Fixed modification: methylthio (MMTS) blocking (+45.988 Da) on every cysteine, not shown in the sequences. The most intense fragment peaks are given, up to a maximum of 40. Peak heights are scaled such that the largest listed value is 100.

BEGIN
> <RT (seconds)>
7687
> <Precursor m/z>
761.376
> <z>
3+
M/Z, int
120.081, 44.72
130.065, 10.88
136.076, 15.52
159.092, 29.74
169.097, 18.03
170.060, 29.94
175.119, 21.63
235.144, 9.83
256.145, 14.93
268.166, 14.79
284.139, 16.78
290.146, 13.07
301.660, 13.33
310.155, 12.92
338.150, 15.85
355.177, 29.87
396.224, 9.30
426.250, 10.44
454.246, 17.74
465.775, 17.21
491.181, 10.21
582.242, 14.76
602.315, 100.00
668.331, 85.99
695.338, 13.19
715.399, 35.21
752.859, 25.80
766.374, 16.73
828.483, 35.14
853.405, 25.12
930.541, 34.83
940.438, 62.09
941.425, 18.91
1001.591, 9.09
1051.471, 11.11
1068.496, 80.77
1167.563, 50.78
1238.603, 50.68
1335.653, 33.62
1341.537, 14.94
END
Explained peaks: [(602.315, "y(6)"), (301.660, "y(6)^2"), (715.399, "y(7)"), (828.483, "y(8)"), (1341.537, "b(12)"), (235.144, "a(2)"), (136.076, "imm(Y)")]
Candidate: VYEGSILEADCDILIPAASEK 60%

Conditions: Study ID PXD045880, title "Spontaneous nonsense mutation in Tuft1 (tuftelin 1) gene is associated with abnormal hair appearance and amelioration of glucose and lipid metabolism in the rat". The biological source of the sample is Rattus norvegicus. Sample details: strain: BXH6 recombinant inbred; material: liver; genotype: wild type. enzyme=trypsin. Data were collected with HCD fragmentation on Orbitrap Exploris 480.